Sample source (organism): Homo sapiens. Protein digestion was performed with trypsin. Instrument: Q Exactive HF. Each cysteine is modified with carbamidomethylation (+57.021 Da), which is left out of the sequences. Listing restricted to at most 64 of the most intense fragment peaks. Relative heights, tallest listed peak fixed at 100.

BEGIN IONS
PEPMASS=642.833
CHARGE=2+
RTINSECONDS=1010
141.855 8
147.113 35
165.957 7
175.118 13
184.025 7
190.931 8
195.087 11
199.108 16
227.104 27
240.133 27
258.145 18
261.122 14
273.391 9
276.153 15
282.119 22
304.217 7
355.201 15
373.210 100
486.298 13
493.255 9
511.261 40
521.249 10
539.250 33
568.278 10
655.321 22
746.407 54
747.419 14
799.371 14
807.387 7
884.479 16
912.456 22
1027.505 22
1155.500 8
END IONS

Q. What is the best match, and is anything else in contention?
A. {"GSISGHPYLPEK": "near certain"}

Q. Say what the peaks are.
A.
| m/z | ion |
|---|---|
| 147.11 | y1 |
| 276.15 | y2 |
| 373.21 | y3 |
| 486.30 | y4 |
| 746.41 | y6 |
| 1027.51 | y9 |
| 258.15 | b3 |
| 539.25 | b6 |
| 799.37 | b8 |
| 912.46 | b9 |
| 355.20 | y3-H2O |
| 240.13 | b3-H2O |
| 521.25 | b6-H2O |
| 261.12 | b6-H2O++ |
| 511.26 | a6 |
| 195.09 | internal GH |
| 199.11 | internal PE-CO |
| 227.10 | internal PE |
| 282.12 | internal SGH |